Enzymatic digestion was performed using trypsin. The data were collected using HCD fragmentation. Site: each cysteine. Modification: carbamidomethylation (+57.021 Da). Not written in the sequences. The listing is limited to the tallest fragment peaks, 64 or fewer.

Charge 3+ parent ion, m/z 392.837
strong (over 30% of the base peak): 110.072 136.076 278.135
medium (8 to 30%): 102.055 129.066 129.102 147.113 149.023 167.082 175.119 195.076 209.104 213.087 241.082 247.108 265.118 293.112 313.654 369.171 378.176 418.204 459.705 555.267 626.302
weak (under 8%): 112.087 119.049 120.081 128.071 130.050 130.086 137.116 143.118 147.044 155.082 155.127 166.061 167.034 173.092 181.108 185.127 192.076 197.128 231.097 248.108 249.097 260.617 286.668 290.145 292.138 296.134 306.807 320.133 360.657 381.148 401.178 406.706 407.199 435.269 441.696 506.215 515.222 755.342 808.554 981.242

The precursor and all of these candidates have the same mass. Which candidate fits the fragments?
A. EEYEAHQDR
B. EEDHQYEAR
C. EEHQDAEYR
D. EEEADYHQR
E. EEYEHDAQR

A, that is, EEYEAHQDR. How many b and y ions match? 10 for A, 2 for B, 2 for C, 2 for D and 6 for E.

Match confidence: very high, 99%
Labelled peaks: 175.119 [y1], 290.145 [y2], 418.204 [y3], 555.267 [y4], 278.135 [y4++], 626.302 [y5], 313.654 [y5++], 755.342 [y6], 378.176 [y6++], 459.705 [y7++], 306.807 [y7+++], 401.178 [y3-NH3], 369.171 [y6-H2O++], 515.222 [y8-H2O++], 241.082 [b2-H2O], 102.055 [a1], 231.097 [a2], 181.108 [internal-AH-CO], 209.104 [internal-AH], 265.118 [internal-EY-CO], 293.112 [internal-EY], 110.072 [H immonium], 112.087 [R-NH3 immonium], 136.076 [Y immonium]